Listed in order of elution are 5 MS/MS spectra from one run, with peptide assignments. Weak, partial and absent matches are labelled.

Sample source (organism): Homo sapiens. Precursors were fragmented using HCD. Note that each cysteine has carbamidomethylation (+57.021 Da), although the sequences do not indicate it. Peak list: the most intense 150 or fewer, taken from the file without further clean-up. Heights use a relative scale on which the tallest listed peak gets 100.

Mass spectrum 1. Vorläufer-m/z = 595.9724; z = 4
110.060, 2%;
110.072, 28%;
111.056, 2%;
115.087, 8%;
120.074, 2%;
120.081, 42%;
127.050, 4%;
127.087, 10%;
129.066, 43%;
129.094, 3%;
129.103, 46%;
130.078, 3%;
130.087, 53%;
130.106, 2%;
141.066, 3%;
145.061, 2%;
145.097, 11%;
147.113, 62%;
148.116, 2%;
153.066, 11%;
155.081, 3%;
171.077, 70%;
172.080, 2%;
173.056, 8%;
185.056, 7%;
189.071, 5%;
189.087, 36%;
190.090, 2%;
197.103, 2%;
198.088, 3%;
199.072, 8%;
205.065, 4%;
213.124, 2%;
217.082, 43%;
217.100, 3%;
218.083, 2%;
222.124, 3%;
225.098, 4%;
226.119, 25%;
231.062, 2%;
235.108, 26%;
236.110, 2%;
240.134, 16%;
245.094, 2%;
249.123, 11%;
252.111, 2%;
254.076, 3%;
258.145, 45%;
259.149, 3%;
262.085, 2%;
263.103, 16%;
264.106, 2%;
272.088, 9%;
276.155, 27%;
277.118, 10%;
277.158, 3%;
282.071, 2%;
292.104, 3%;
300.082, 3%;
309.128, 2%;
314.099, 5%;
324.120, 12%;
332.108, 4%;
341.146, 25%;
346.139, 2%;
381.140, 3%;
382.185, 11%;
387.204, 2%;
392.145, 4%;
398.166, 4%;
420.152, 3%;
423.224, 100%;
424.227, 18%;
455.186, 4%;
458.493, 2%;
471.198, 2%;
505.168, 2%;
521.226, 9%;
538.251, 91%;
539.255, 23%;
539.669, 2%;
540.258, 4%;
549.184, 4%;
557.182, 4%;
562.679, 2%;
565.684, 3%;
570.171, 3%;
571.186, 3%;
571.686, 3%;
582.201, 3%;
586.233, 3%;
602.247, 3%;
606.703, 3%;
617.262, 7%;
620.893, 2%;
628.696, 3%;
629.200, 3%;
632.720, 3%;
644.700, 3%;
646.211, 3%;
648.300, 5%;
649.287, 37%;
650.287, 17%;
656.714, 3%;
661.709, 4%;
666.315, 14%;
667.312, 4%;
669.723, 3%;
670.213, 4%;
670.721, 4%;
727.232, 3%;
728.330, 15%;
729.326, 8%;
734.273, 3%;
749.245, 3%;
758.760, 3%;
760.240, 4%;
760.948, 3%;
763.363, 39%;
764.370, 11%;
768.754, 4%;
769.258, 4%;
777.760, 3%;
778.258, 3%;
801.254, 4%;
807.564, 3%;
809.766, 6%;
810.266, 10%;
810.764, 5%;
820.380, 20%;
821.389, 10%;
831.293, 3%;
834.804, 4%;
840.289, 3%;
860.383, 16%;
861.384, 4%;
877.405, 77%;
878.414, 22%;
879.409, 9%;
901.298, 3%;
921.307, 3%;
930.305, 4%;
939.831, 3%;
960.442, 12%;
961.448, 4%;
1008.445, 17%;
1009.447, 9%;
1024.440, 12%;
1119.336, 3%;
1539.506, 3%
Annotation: 147.113 y(1)+ +K, 276.155 y(2)+ +E, 423.224 y(3)+ +F, 538.251 y(4)+ +D, 666.315 y(5)+ +Q, 763.363 y(6)+ +P, 382.185 y(6)++, 820.380 y(7)+ +G, 877.405 y(8)+ +G, 1008.445 y(9)+ +M, 231.062 b(2)+ +DD, 809.766 b(15)++, 129.103 y(1)-H2O+, 130.087 y(1)-NH3+, 258.145 y(2)-H2O+, 521.226 y(4)-NH3+, 648.300 y(5)-H2O+, 649.287 y(5)-NH3+, 860.383 y(8)-NH3+, 801.254 b(15)-NH3++, 127.087 internal GP-CO, 145.061 internal GN(deam)-CO, 155.081 internal GP, 173.056 internal GN(deam), 189.071 internal MG, 197.103 internal SH-CO, 225.098 internal SH, 226.119 internal PQ, 235.108 internal DF-CO, 249.123 internal FE-CO, 263.103 internal DF, 277.118 internal FE, 341.146 internal PQD, 392.145 internal DFE, 398.166 internal GPQD, 110.072 H immonium, 120.081 F immonium, 130.106 y(1)-H2O+ isotope, 148.116 y(1)+ isotope, 236.110 internal DF-CO isotope, 259.149 y(2)-H2O+ isotope, 264.106 internal DF isotope, 277.158 y(2)+ isotope, 424.227 y(3)+ isotope, 539.255 y(4)+ isotope, 540.258 y(4)+ 2nd isotope, 650.287 y(5)-NH3+ isotope, 667.312 y(5)+ isotope, 764.370 y(6)+ isotope, 810.266 b(15)++ isotope, 810.764 b(15)++ 2nd isotope, 821.389 y(7)+ isotope, 861.384 y(8)-NH3+ isotope, 878.414 y(8)+ isotope, 879.409 y(8)+ 2nd isotope, 1009.447 y(9)+ isotope
Best candidate: DDCSAMGN(deam)HCSHMGGPQDFEK (probable)
Intensity explained: 66%

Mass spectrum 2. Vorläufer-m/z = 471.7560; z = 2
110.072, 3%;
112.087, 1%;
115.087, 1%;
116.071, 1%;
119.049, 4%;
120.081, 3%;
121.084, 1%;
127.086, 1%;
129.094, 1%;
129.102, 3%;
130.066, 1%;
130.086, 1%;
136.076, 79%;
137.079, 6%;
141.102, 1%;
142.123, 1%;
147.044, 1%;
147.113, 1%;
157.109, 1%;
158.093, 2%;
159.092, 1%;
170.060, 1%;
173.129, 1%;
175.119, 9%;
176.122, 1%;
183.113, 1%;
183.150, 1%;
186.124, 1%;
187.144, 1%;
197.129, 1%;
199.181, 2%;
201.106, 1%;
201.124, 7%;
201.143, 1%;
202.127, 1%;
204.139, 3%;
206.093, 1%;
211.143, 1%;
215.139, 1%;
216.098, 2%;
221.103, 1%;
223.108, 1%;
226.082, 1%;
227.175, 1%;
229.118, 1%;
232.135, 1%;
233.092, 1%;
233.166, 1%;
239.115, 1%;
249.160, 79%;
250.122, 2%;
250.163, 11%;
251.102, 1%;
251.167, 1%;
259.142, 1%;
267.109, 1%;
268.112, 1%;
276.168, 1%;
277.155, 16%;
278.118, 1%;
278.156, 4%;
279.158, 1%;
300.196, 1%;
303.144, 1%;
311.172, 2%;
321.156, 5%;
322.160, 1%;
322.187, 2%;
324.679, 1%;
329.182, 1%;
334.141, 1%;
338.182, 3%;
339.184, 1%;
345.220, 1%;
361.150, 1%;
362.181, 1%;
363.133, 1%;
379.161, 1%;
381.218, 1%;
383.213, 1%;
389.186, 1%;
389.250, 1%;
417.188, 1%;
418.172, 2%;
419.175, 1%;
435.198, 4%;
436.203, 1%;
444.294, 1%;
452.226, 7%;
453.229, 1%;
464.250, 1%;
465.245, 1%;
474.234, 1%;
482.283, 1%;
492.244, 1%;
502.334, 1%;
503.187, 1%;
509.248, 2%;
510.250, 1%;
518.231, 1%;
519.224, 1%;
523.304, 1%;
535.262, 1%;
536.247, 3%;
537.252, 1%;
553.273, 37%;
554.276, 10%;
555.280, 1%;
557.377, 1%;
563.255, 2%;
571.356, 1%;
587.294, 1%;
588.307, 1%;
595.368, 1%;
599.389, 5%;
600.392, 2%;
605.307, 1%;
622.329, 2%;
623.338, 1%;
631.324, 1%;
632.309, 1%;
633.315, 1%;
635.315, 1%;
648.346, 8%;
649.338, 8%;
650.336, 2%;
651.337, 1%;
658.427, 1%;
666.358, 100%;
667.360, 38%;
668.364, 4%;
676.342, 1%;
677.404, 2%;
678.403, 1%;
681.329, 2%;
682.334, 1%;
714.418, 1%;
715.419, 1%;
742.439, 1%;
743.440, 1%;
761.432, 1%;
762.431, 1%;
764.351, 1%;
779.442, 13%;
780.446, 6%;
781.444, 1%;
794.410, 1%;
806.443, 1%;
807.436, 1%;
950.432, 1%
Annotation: 175.119 y(1)+ +R, 338.182 y(2)+ +Y, 452.226 y(3)+ +N, 553.273 y(4)+ +T, 666.358 y(5)+ +L, 779.442 y(6)+ +L, 277.155 b(2)+ +YL, 157.109 y(1)-H2O+, 158.093 y(1)-NH3+, 321.156 y(2)-NH3+, 435.198 y(3)-NH3+, 535.262 y(4)-H2O+, 536.247 y(4)-NH3+, 648.346 y(5)-H2O+, 324.679 y(5)-H2O++, 761.432 y(6)-H2O+, 381.218 y(6)-H2O++, 259.142 b(2)-H2O+, 588.307 b(5)-NH3+, 249.160 a(2)+, 187.144 internal LT-CO, 197.129 internal LT-H2O, 199.181 internal LL-CO, 215.139 internal LT, 216.098 internal TN, 227.175 internal LL, 311.172 internal LTN-H2O, 329.182 internal LTN, 361.150 internal TNY-H2O, 379.161 internal TNY, 492.244 internal LTNY, 112.087 R-NH3 immonium, 136.076 Y immonium, 137.079 Y immonium isotope, 176.122 y(1)+ isotope, 250.163 a(2)+ isotope, 251.167 a(2)+ 2nd isotope, 278.156 b(2)+ isotope, 279.158 b(2)+ 2nd isotope, 322.160 y(2)-NH3+ isotope, 339.184 y(2)+ isotope, 436.203 y(3)-NH3+ isotope, 453.229 y(3)+ isotope, 537.252 y(4)-NH3+ isotope, 554.276 y(4)+ isotope, 555.280 y(4)+ 2nd isotope, 667.360 y(5)+ isotope, 668.364 y(5)+ 2nd isotope, 762.431 y(6)-H2O+ isotope, 780.446 y(6)+ isotope, 781.444 y(6)+ 2nd isotope
Best candidate: YLLTNYR (confident)
Intensity explained: 82%

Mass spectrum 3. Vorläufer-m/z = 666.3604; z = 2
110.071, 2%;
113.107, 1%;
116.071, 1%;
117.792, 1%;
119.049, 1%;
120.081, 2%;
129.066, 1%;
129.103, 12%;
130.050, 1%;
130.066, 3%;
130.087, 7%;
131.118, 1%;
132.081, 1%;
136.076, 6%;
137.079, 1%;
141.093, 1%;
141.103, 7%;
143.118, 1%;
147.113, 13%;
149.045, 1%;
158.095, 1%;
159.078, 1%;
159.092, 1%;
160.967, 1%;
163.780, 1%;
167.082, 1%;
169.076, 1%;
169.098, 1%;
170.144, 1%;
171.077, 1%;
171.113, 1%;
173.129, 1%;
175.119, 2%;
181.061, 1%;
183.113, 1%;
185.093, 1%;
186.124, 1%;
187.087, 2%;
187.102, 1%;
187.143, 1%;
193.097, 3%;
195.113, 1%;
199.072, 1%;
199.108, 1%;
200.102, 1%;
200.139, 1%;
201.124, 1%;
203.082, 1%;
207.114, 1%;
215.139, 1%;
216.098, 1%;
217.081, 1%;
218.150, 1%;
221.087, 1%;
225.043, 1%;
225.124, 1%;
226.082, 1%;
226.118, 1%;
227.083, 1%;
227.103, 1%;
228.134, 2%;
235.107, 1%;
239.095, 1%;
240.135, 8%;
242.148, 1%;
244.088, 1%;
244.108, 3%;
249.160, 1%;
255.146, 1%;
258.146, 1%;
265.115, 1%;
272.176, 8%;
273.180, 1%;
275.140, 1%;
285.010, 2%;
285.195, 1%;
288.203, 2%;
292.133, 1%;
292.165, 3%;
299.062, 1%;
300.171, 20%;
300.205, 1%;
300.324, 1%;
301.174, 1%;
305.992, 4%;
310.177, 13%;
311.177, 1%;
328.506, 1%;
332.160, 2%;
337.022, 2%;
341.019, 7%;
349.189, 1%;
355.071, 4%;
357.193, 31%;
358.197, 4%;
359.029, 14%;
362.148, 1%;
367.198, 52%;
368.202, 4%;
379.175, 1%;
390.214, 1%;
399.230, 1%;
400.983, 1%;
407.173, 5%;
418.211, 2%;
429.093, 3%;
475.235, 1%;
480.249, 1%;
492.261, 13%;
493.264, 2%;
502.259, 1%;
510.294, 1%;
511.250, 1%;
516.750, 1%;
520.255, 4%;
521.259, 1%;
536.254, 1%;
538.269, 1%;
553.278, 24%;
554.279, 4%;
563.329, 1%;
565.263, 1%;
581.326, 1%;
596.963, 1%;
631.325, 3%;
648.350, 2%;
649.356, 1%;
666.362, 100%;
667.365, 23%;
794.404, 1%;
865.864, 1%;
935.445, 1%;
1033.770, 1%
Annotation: 147.113 y(1)+ +K, 310.177 y(2)+ +Y, 367.198 y(3)+ +G, 390.214 b(6)++, 129.103 y(1)-H2O+, 130.087 y(1)-NH3+, 292.165 y(2)-H2O+, 349.189 y(3)-H2O+, 666.362 precursor++, 110.071 H immonium, 136.076 Y immonium, 137.079 Y immonium isotope, 311.177 y(2)+ isotope, 368.202 y(3)+ isotope
Best candidate: (carb)-MHLLQIVSGYK (likely)

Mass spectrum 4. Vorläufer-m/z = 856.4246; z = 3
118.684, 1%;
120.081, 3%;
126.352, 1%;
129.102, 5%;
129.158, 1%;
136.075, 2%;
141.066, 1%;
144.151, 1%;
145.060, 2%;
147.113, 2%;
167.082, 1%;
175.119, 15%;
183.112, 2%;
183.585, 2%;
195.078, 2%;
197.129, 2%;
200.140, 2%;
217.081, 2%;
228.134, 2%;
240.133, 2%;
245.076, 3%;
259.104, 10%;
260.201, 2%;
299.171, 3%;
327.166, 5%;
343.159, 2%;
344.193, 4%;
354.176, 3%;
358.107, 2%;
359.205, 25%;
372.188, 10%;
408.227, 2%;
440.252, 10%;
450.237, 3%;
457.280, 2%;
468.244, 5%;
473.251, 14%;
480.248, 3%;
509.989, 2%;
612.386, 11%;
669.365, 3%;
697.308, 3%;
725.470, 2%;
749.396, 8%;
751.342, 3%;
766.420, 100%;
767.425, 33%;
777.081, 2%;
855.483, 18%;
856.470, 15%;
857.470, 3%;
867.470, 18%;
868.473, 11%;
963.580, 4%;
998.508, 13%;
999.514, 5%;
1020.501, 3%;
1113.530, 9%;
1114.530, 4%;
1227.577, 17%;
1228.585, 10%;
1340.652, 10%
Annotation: 175.119 y(1)+ +R, 359.205 y(3)+ +PS, 473.251 y(4)+ +N, 669.365 y(6)+ +PV, 766.420 y(7)+ +P, 867.470 y(8)+ +T, 998.508 y(9)+ +M, 1113.530 y(10)+ +D, 1227.577 y(11)+ +N, 1340.652 y(12)+ +L, 749.396 y(7)-NH3+, 145.060 internal SG, 197.129 internal PV, 200.140 internal NL-CO, 228.134 internal NL, 259.104 internal SGN, 343.159 internal VDQ, 372.188 internal SGNL, 408.227 internal PPVN, 767.425 y(7)+ isotope, 868.473 y(8)+ isotope, 999.514 y(9)+ isotope, 1114.530 y(10)+ isotope, 1228.585 y(11)+ isotope
Best candidate: LVDQSVVN(deam)SGNLLNDMTPPVNPSR (unlikely); LVDQSVVNSGN(deam)LLNDMTPPVNPSR (unlikely); LVDQ(deam)SVVNSGNLLNDMTPPVNPSR (unlikely); LVDQSVVNSGNLLNDMTPPVNPSR via the M+1 peak (unlikely)

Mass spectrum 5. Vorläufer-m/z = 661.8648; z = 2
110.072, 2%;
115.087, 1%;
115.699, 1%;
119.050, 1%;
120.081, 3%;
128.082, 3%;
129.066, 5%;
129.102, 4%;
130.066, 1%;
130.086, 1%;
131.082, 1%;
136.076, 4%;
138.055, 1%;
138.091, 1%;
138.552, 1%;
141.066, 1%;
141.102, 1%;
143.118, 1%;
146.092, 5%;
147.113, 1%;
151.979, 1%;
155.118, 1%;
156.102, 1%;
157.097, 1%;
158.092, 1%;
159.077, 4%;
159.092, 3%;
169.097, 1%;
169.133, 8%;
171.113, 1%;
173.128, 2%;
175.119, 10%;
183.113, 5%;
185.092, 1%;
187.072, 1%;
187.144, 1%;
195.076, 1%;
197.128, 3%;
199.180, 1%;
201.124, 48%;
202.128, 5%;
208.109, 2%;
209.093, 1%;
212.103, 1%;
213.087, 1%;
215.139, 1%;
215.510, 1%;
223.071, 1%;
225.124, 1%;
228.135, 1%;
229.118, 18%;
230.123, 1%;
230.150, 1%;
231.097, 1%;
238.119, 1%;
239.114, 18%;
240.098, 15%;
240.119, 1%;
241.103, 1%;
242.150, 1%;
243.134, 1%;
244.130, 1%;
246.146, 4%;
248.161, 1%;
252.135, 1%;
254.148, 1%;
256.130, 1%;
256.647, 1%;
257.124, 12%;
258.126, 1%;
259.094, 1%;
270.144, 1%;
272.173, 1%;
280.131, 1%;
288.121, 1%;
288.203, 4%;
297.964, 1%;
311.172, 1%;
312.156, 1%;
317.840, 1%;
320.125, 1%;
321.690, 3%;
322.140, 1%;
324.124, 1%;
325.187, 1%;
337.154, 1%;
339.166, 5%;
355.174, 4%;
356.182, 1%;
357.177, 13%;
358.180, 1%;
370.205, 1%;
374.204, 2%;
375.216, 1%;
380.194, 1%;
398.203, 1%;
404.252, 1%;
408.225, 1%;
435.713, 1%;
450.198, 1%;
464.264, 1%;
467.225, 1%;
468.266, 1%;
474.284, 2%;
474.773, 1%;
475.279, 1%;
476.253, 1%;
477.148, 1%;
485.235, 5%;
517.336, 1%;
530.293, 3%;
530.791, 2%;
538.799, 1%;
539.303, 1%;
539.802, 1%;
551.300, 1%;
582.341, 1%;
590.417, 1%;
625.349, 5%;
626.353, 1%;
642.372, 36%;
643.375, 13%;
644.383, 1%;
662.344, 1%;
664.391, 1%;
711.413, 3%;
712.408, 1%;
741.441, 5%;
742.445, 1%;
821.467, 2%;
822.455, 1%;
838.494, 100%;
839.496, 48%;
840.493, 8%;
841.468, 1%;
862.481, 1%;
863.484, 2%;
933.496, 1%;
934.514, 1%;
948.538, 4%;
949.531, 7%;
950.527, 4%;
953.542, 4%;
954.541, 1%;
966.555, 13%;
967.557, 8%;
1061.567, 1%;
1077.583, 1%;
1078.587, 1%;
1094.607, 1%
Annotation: 175.119 y(1)+ +R, 288.203 y(2)+ +L, 474.284 y(3)+ +W, 642.372 y(5)+ +PA, 321.690 y(5)++, 741.441 y(6)+ +V, 838.494 y(7)+ +P, 966.555 y(8)+ +Q, 1094.607 y(9)+ +Q, 229.118 b(2)+ +DL, 357.177 b(3)+ +Q, 485.235 b(4)+ +Q, 158.092 y(1)-NH3+, 625.349 y(5)-NH3+, 821.467 y(7)-NH3+, 949.531 y(8)-NH3+, 1077.583 y(9)-NH3+, 339.166 b(3)-H2O+, 467.225 b(4)-H2O+, 201.124 a(2)+, 141.102 internal PA-CO, 169.097 internal PA, 169.133 internal PV-CO, 197.128 internal PV, 242.150 internal LQ, 257.124 internal QQ, 258.126 internal AW, 325.187 internal QPV, 355.174 internal PAW, 551.300 internal PVPAW, 159.092 W immonium, 202.128 a(2)+ isotope, 230.123 b(2)+ isotope, 358.180 b(3)+ isotope, 626.353 y(5)-NH3+ isotope, 643.375 y(5)+ isotope, 644.383 y(5)+ 2nd isotope, 742.445 y(6)+ isotope, 839.496 y(7)+ isotope, 840.493 y(7)+ 2nd isotope, 950.527 y(8)-NH3+ isotope, 967.557 y(8)+ isotope, 1078.587 y(9)-NH3+ isotope
Best candidate: DLQQPVPAWLR (confident)
Intensity explained: 71%